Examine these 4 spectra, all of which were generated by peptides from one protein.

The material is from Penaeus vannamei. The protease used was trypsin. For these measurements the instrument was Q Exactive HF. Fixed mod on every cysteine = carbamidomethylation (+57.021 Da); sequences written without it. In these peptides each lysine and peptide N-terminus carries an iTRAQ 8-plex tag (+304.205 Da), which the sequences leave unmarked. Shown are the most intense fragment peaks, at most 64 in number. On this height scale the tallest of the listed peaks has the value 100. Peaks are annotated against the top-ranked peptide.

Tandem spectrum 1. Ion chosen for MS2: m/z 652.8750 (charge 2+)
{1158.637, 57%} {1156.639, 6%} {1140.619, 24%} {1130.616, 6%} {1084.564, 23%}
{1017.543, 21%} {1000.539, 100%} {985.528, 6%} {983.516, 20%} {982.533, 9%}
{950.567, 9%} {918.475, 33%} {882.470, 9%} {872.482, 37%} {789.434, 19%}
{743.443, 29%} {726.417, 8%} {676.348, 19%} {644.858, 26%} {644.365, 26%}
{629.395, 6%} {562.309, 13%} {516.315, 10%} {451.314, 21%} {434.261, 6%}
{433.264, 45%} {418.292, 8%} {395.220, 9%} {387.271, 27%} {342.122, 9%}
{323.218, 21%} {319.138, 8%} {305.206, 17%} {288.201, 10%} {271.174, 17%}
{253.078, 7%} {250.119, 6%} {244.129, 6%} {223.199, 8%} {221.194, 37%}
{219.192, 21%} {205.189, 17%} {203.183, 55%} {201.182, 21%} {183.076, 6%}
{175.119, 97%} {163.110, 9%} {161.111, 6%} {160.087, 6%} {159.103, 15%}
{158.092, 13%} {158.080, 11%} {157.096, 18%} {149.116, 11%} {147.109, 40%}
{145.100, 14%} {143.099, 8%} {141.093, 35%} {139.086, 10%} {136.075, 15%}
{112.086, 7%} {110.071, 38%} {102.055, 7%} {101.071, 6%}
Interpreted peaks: {"y1 +R": 175.119, "y2 +I": 288.201, "y3 +V": 387.271, "y4 +E": 516.315, "y5 +L": 629.395, "y6 +N": 743.443, "y7 +E": 872.482, "b1 +Q": 433.264, "b2 +E": 562.309, "b3 +N": 676.348, "b4 +L": 789.434, "b5 +E": 918.475, "b6 +V": 1017.543, "b7 +I": 1130.616, "y1-NH3": 158.092, "y2-NH3": 271.174, "y6-NH3": 726.417, "b6-NH3": 1000.539, "precursor-NH3^2": 644.365, "imm Q": 101.071, "imm E": 102.055, "imm R-NH3": 112.086}
Possible sequences:
1) QENLEVIR (99%)

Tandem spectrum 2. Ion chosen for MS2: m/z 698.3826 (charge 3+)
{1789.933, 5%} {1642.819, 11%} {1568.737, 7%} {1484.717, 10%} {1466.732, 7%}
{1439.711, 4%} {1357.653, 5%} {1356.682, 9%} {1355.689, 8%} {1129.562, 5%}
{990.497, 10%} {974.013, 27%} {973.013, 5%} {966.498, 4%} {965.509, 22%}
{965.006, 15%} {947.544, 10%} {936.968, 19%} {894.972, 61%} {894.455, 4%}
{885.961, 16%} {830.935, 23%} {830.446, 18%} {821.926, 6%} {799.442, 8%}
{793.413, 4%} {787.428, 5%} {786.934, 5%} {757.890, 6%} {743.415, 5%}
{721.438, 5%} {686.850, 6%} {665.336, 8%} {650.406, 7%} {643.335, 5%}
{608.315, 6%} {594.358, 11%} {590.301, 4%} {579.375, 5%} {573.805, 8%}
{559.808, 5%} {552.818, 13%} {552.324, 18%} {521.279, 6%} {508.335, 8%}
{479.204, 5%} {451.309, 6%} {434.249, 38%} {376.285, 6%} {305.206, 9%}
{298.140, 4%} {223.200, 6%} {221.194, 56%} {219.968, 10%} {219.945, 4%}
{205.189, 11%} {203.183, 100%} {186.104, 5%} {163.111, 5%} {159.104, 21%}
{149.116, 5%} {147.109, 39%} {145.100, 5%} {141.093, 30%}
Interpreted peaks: {"y1 +K": 451.309, "y2 +G": 508.335, "y3 +A": 579.375, "y4 +A": 650.406, "y5 +A": 721.438, "y7 +PE": 947.544, "y8^2 +R": 552.324, "y12^2": 743.415, "y13^2 +S": 786.934, "y14^2 +S": 830.446, "b1 +E": 434.249, "b2 +S": 521.279, "b3 +S": 608.315, "b4 +G": 665.336, "b7 +PLD": 990.497, "b8^2 +R": 573.805, "b10^2 +PE": 686.850, "b12^2 +AA": 757.890, "b13^2 +A": 793.413, "b14 +G": 1642.819, "b14^2": 821.926, "b3-H2O": 590.301, "b8-NH3": 1129.562, "b10-NH3": 1355.689, "int(PEA)": 298.140, "b10-NH3 iso1": 1356.682}
Possible sequences:
1) ESSGPLDRPEAAAGK (99%)

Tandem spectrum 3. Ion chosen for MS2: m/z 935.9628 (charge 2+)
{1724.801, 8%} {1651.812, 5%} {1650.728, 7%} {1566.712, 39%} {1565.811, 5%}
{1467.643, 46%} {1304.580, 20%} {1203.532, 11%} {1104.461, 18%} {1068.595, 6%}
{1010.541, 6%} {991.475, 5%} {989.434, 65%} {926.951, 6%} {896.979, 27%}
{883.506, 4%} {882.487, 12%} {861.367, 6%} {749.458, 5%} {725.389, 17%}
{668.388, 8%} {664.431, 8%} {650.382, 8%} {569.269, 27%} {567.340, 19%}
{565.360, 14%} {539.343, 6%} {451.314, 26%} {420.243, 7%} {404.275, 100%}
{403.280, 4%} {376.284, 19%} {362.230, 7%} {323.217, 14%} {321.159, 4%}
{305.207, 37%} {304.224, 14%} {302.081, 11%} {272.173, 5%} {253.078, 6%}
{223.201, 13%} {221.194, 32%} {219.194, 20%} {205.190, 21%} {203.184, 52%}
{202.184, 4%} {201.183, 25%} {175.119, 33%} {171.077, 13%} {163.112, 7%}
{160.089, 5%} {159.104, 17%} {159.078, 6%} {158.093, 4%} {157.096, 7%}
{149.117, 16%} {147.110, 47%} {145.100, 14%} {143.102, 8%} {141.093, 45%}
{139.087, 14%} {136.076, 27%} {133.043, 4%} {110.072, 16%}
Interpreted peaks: {"y1 +R": 175.119, "y5": 569.269, "y7 +YE": 861.367, "y9 +GA": 989.434, "y10 +D": 1104.461, "y11 +V": 1203.532, "y12 +T": 1304.580, "y13 +Y": 1467.643, "b1 +V": 404.275, "b2 +Y": 567.340, "b3 +T": 668.388, "b5 +VD": 882.487, "b7 +GA": 1010.541, "y1-NH3": 158.093, "y2-NH3": 321.159, "b3-H2O": 650.382, "b4-H2O": 749.458, "a1": 376.284, "a2": 539.343, "precursor-H2O^2": 926.951, "imm Y": 136.076}
Possible sequences:
1) VYTVDGAYEGSSYR (99%)

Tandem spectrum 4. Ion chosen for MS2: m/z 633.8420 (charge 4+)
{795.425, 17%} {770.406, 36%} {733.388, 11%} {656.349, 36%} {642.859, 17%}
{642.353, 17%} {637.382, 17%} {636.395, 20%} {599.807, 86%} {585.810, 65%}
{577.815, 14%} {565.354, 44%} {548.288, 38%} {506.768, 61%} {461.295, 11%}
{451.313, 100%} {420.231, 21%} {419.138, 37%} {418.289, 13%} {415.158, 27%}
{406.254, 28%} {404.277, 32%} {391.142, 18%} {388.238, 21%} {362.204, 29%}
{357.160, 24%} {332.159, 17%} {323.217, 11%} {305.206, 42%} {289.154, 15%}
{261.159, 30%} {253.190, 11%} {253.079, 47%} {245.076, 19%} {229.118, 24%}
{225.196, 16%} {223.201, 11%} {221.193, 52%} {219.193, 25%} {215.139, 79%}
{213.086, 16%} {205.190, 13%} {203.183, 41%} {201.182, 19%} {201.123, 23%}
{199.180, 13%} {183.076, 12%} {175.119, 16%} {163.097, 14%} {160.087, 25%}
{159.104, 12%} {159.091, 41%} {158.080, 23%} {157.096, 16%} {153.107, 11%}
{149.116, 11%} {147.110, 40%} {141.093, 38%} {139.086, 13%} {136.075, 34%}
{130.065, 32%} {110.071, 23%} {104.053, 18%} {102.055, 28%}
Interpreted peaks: {"y1 +K": 451.313, "y2 +N": 565.354, "y3 +A": 636.395, "b1 +V": 404.277, "b6^2": 506.768, "b7^2 +W": 599.807, "b8^2 +I": 656.349, "b10^2 +ID": 770.406, "imm E": 102.055, "imm H": 110.071, "imm W": 159.091}
Possible sequences:
1) VLDHENWIIDLDEANK (99%)

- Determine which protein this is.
  Sphingomyelin phosphodiesterase (C7M84_008953, A0A3R7PI37).

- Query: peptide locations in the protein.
  ESSGPLDRPEAAAGK (160-174), QENLEVIR (222-229), VYTVDGAYEGSSYR (419-432), VLDHENWIIDLDEANK (433-448).

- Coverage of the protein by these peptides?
  The peptides include 53 of the 534 residues of the protein (10%).